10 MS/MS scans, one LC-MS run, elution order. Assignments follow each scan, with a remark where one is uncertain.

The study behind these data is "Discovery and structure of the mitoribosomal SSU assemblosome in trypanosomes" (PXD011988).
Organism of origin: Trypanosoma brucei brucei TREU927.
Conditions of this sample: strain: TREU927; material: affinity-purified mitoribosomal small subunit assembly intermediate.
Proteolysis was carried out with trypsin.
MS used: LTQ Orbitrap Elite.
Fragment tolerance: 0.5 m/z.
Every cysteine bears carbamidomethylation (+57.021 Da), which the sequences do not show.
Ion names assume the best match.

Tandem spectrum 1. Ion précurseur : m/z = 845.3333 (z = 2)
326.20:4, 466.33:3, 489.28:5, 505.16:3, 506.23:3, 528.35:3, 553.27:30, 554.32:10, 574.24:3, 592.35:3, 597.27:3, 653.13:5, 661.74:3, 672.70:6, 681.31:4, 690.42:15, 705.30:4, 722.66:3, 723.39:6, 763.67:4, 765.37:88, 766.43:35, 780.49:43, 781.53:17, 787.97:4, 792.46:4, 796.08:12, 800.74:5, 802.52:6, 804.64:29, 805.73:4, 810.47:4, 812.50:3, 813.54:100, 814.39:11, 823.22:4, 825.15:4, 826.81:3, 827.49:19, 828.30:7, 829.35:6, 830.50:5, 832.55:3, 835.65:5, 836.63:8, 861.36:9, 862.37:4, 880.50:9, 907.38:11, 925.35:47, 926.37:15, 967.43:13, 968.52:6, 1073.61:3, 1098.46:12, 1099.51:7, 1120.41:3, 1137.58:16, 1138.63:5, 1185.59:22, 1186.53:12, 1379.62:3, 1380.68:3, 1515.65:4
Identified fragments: 466.33 [y3] | 505.16 [b4] | 553.27 [y4] | 554.32 [y4 iso1] | 574.24 [b5-H2O] | 592.35 [b5] | 661.74 [y11++] | 690.42 [y12++] | 705.30 [b6-H2O] | 723.39 [b6] | 765.37 [y6] | 766.43 [y6 iso1] | 836.63 [parent-H2O++] | 880.50 [y7] | 907.38 [b8-H2O] | 925.35 [b8] | 926.37 [b8 iso1] | 967.43 [y8] | 968.52 [y8 iso1] | 1098.46 [y9] | 1099.51 [y9 iso1] | 1120.41 [b10-NH3] | 1137.58 [b10] | 1138.63 [b10 iso1] | 1185.59 [y10] | 1186.53 [y10 iso1] | 1379.62 [y12] | 1380.68 [y12 iso1] | 1515.65 [b13]
Suggested sequence: YM(+15.99)GHSMSDPDSQYR
Match probability: 99%

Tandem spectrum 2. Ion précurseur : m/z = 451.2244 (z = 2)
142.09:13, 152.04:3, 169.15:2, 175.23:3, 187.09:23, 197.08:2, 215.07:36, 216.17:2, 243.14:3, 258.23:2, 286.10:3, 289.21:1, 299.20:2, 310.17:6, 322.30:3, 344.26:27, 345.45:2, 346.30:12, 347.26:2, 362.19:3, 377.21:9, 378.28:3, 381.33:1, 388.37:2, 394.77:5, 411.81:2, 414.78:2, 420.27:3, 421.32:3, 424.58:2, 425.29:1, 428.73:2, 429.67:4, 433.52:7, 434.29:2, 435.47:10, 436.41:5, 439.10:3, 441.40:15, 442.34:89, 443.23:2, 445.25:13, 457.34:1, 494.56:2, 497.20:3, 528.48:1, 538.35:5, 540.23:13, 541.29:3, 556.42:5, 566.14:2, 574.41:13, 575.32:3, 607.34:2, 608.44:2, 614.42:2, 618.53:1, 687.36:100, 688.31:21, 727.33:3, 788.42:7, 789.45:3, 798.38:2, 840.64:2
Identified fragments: 175.23 [y1] | 187.09 [a2] | 197.08 [b2-H2O] | 215.07 [b2] | 344.26 [b3-H2O] | 362.19 [b3] | 377.21 [y3] | 378.28 [y3 iso1] | 394.77 [y6++] | 442.34 [parent-H2O++] | 540.23 [y4] | 541.29 [y4 iso1] | 687.36 [y5] | 688.31 [y5 iso1] | 727.33 [b6] | 788.42 [y6] | 789.45 [y6 iso1]
Suggested sequence: ITFYSDR
Match probability: 99%

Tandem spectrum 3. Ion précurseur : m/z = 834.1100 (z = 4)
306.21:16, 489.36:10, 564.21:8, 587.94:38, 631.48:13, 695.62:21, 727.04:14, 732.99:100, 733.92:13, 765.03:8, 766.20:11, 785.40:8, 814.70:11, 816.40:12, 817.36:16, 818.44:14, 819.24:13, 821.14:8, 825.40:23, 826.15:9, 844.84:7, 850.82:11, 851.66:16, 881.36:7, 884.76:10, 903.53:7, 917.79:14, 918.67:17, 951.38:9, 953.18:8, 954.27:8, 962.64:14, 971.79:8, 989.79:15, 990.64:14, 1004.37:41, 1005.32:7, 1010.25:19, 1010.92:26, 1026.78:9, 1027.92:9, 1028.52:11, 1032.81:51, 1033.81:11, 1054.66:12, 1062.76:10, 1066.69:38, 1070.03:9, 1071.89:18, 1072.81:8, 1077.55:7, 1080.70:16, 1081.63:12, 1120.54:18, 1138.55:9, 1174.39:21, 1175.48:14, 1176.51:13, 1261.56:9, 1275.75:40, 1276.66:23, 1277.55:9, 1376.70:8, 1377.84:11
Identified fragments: 306.21 [y2] | 564.21 [y4] | 587.94 [y9++] | 631.48 [y10++] | 732.99 [y18+++] | 765.03 [b14++] | 844.84 [y22-H2O+++] | 881.36 [b8] | 884.76 [y23+++] | 903.53 [y15++] | 951.38 [y25+++] | 962.64 [b18-H2O++] | 971.79 [b18++] | 989.79 [y26+++] | 1010.25 [b27+++] | 1032.81 [y27+++] | 1077.55 [y8] | 1080.70 [b20++] | 1138.55 [b11] | 1174.39 [y9] | 1175.48 [y9 iso1] | 1261.56 [y10] | 1275.75 [y22++]
Suggested sequence: HTEDVTTPAADSRFPSQTMSPCSHEEEMR
Match probability: 99%

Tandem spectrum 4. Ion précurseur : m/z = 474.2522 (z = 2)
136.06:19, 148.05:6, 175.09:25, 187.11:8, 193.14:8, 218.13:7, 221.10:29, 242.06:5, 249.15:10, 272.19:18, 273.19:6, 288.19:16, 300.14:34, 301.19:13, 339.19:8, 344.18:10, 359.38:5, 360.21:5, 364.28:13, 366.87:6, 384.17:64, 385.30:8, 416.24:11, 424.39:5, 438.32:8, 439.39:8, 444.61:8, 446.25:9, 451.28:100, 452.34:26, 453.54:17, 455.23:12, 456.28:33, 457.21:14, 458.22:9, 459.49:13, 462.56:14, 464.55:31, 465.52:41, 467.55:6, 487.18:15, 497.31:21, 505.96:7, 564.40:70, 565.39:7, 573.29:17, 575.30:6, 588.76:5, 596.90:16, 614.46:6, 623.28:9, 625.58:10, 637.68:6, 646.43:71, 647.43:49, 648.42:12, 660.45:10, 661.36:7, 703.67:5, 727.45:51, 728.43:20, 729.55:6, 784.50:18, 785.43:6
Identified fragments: 175.09 [y1] | 193.14 [a2] | 221.10 [b2] | 288.19 [y2] | 364.28 [y5++] | 384.17 [b3] | 385.30 [b3 iso1] | 451.28 [y3] | 452.34 [y3 iso1] | 465.52 [parent-H2O++] | 497.31 [b4] | 564.40 [y4] | 565.39 [y4 iso1] | 660.45 [b5] | 727.45 [y5] | 728.43 [y5 iso1] | 784.50 [y6] | 785.43 [y6 iso1]
Suggested sequence: YGYIYIR
Match probability: 99%

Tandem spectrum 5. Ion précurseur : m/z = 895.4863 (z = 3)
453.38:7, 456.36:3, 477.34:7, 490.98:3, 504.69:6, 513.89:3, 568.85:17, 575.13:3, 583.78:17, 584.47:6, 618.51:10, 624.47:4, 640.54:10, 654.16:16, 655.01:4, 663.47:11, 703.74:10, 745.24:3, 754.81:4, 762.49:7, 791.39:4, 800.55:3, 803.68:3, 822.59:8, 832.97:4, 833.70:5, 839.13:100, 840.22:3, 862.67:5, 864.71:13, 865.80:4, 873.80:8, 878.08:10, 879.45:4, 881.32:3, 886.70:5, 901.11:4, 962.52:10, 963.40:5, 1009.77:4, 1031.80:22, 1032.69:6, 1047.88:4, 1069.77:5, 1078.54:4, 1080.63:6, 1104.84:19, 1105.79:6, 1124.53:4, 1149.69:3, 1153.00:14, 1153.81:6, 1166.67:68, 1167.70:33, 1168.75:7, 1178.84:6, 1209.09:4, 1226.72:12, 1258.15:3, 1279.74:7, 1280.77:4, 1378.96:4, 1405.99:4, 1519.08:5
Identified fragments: 583.78 [y11++] | 640.54 [y12++] | 654.16 [b13++] | 663.47 [y6] | 703.74 [b14++] | 762.49 [y7] | 803.68 [y15++] | 839.13 [y24+++] | 962.52 [b19++] | 1031.80 [y19++] | 1104.84 [b22++] | 1149.69 [y11-NH3] | 1153.00 [y22++ or b23-H2O++] | 1166.67 [y11] | 1167.70 [y11 iso1] | 1178.84 [b12] | 1279.74 [y12] | 1280.77 [y12 iso1] | 1378.96 [y13] | 1405.99 [b14] | 1519.08 [b15]
Suggested sequence: VAPLGGKPMVEVQVLPAVHVADNESK
Match probability: 99%

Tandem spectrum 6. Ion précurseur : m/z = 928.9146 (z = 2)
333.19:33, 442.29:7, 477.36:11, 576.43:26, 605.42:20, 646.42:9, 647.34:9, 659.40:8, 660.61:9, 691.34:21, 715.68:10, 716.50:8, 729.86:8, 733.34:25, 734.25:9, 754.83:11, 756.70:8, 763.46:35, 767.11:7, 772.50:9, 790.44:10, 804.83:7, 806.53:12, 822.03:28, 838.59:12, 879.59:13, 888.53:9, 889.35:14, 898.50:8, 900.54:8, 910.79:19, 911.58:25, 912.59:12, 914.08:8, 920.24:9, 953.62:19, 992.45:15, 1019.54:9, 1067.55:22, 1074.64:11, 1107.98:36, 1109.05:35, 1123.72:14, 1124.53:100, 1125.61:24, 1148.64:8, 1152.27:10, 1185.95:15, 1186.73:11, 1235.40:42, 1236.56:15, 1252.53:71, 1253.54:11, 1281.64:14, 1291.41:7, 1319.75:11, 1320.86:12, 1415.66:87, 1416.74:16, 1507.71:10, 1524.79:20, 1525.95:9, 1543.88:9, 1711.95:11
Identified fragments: 333.19 [y2] | 442.29 [b4] | 477.36 [y7++] | 576.43 [y4] | 605.42 [b5] | 691.34 [y5] | 733.34 [b6] | 734.25 [b6 iso1] | 763.46 [y12-H2O++] | 772.50 [b7-H2O or y12++] | 790.44 [b7] | 822.03 [y13++] | 838.59 [y6] | 879.59 [y14++] | 920.24 [parent-H2O++] | 953.62 [y7] | 1019.54 [b9] | 1067.55 [y8] | 1124.53 [y9] | 1125.61 [y9 iso1] | 1148.64 [b10-H2O] | 1252.53 [y10] | 1253.54 [y10 iso1] | 1281.64 [b11] | 1415.66 [y11] | 1416.74 [y11 iso1] | 1507.71 [b13-NH3] | 1524.79 [b13] | 1525.95 [b13 iso1] | 1543.88 [y12]
Suggested sequence: VDVQYQGNDFDGWWK
Match probability: 99%

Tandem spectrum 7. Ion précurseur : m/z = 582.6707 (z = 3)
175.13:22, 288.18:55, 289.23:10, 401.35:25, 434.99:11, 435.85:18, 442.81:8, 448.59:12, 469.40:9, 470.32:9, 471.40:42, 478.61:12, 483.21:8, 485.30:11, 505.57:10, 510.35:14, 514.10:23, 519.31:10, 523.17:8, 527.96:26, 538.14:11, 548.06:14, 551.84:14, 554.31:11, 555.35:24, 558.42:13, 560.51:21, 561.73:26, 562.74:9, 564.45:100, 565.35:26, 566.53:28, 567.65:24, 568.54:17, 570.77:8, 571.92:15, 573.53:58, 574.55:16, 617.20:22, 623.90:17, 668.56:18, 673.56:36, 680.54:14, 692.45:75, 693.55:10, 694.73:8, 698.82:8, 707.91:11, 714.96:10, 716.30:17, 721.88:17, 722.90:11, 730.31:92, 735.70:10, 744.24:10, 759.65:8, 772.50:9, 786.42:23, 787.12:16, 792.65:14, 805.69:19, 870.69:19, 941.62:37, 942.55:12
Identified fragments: 175.13 [y1] | 288.18 [y2] | 401.35 [y3] | 435.85 [b8++] | 471.40 [b9++] | 527.96 [b10++] | 555.35 [b5] | 564.45 [y4] | 565.35 [y4 iso1] | 668.56 [b6] | 673.56 [b12++] | 692.45 [y5] | 693.55 [y5 iso1] | 730.31 [b13++] | 805.69 [y6] | 870.69 [b8] | 941.62 [b9] | 942.55 [b9 iso1]
Suggested sequence: ERVVAISDALQYLLR
Match probability: 99%

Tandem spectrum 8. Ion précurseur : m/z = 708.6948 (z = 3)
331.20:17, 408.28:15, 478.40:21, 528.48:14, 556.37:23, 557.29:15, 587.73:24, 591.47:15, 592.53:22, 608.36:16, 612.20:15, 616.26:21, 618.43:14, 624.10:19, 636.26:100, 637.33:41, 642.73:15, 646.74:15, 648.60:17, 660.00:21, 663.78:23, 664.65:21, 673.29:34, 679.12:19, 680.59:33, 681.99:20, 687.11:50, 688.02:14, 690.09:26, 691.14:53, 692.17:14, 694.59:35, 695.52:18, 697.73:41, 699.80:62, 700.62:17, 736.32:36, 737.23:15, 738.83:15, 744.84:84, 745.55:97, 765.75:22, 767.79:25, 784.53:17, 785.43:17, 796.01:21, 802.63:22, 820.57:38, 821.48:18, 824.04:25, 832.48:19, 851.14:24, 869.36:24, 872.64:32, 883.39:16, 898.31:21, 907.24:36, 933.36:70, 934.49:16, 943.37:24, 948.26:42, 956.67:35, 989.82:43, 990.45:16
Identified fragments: 331.20 [y3] | 478.40 [y4] | 591.47 [y5] | 636.26 [b5] | 637.33 [b5 iso1] | 646.74 [y12++] | 738.83 [b13++] | 744.84 [y14++] | 820.57 [y8] | 821.48 [y8 iso1] | 824.04 [b15++] | 832.48 [b7] | 933.36 [b8 or y9] | 989.82 [b18++]
Suggested sequence: FSCQIPVTEELDGGLFALK
Match probability: 90%

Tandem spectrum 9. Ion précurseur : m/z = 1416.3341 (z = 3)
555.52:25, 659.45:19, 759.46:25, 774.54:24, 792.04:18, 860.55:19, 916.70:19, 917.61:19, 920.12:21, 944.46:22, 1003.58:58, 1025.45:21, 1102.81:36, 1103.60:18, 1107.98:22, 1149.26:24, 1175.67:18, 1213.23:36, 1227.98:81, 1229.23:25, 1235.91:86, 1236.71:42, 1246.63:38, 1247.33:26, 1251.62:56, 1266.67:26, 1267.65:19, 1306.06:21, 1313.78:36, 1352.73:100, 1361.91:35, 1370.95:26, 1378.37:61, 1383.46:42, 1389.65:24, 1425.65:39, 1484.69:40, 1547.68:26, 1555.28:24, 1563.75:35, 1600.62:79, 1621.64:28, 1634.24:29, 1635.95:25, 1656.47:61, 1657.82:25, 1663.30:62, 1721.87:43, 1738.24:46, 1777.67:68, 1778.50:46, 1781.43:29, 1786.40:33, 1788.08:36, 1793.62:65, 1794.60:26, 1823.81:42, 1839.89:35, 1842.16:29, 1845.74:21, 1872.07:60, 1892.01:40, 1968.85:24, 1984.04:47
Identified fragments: 659.45 [y5] | 774.54 [y6] | 916.70 [y8] | 1003.58 [y9] | 1025.45 [y18++] | 1102.81 [y10] | 1235.91 [y22++] | 1313.78 [y23++] | 1352.73 [y12] | 1378.37 [y24++] | 1621.64 [b13] | 1777.67 [b14] | 1778.50 [b14 iso1] | 1839.89 [y16]
Suggested sequence: TEMEWLQNMEEAERPPLLPIPENM(+15.99)SYVSAADVQAWR
Match probability: 80%
Other contenders: TEM(+15.99)EWLQNMEEAERPPLLPIPENMSYVSAADVQAWR, 10%
The fragments leave the site open.

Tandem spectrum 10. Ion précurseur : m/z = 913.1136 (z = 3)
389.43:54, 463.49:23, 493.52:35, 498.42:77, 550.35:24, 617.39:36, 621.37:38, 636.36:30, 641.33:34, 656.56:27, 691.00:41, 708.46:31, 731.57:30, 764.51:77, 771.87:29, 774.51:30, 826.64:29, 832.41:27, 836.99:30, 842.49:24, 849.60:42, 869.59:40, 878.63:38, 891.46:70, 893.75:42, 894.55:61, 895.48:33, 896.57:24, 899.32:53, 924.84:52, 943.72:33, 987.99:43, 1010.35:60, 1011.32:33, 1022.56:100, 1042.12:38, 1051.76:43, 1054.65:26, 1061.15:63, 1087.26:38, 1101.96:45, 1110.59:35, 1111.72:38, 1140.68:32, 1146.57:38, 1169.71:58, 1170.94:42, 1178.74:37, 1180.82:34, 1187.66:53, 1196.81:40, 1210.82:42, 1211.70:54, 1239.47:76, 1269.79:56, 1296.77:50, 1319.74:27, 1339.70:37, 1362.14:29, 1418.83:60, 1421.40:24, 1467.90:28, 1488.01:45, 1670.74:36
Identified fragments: 389.43 [y3] | 498.42 [b5] | 617.39 [y5] | 656.56 [b7] | 764.51 [y6] | 832.41 [y14-H2O++] | 893.75 [y7] | 943.72 [b10] | 1022.56 [y8] | 1061.15 [b20++] | 1110.59 [b21++] | 1169.71 [b12] | 1210.82 [y10] | 1269.79 [y23++] | 1339.70 [y11] | 1467.90 [y12]
Suggested sequence: AQNALSASAEILTQEGMEEFVEELK
Match probability: 99%